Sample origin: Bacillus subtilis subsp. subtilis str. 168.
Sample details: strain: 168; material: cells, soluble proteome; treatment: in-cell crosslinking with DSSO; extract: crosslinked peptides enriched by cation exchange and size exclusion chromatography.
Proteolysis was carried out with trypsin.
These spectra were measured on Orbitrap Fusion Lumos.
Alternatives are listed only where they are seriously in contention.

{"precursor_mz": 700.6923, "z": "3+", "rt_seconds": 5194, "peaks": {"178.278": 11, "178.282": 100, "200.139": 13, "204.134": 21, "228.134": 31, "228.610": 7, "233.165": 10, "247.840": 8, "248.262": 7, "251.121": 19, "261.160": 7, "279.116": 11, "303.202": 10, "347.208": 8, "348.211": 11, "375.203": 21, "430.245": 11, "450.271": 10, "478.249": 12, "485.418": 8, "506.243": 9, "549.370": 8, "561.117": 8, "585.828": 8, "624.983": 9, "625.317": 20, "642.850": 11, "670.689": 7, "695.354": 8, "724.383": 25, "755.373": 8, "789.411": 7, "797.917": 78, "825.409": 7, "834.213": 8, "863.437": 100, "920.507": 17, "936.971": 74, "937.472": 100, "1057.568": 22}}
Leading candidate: GGIFMFYNIHDELLFVGK
Posterior probability: 0.99
Modified residues: none; Chemical formula: C101H146N22O25S; Calculated mass: 2099.0550 Da; Matched intensity: 75%; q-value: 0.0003; From protein: Uncharacterized protein YurQ (yurQ, O32158); Location: 44-61; Order not fixed by the main ion series: G1-I3, D11-L14, G17-K18
Fragment assignments: 937.472: y15++ isotope; 863.437: y14++; 797.917: y13++; 936.971: y15++; 228.134: b3; 724.383: y12++; 1057.568: y9; 375.203: b4; 204.134: y2; 625.317: y15+++ isotope; 251.121: int. FM-CO; 920.507: y8; 200.139: a3; 478.249: a5; 279.116: int. FM; 642.850: y11++; 303.202: y3; 450.271: y4; 233.165: int. IF-CO; 624.983: y15+++; 506.243: b5; 347.208: a4; 585.828: y10++; 789.411: y13-NH3++; 261.160: int. IF